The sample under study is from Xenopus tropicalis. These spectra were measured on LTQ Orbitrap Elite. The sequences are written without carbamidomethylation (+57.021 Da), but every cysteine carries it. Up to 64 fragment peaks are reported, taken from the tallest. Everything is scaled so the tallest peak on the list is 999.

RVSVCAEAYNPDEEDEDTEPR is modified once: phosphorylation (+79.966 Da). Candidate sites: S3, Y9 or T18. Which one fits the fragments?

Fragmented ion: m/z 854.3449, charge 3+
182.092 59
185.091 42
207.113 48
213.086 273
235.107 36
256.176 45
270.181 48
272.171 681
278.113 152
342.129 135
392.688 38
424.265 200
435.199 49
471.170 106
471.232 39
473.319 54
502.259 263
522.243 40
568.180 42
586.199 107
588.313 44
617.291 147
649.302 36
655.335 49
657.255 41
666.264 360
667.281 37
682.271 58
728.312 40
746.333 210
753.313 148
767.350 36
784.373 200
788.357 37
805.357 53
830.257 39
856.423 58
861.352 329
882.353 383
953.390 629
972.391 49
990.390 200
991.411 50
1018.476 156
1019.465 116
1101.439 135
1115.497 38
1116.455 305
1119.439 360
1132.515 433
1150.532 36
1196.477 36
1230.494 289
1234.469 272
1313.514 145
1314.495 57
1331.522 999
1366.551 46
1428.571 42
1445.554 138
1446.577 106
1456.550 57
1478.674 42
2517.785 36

Assigned site S3: RVS(ph)VCAEAYNPDEEDEDTEPR. b6+ at 753.313, b7+ at 882.353 and b8+ at 953.390 can be matched with the modification on S3, but not with it on Y9. Modification at S3 explains b7+ at 882.353, b8+ at 953.390 and y11+ at 1331.522; modification at T18 does not.

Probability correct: 0.99
Explained peaks: int. PD-CO 185.09, int. AY-CO 207.11, int. PD 213.09, int. AY 235.11, b2+ 256.18, y2+ 272.17, int. YN 278.11, int. PDE 342.13, b7-H3PO4++ 392.69, b4-H3PO4+ 424.27, int. PDEE 471.17, y4+ 502.26, b4+ 522.24, int. PDEED 586.20, y5+ 617.29, b6-H3PO4+ 655.34, y11-H2O++ 657.26, y11++ 666.26, b5+ 682.27, y6-H2O+ 728.31, y6+ 746.33, b6+ 753.31, b7-H3PO4+ 784.37, y7+ 861.35, b7+ 882.35, b8+ 953.39, y8-H2O+ 972.39, y8+ 990.39, b9-H3PO4+ 1018.48, b9-H3PO4+ iso1 1019.47, y9-H2O+ 1101.44, b9+ 1116.46, y9+ 1119.44, b10-H3PO4+ 1132.52, b10+ 1230.49, y10+ 1234.47, y11-H2O+ 1313.51, y11-NH3+ 1314.50, y11+ 1331.52, y12+ 1445.55, y12+ iso1 1446.58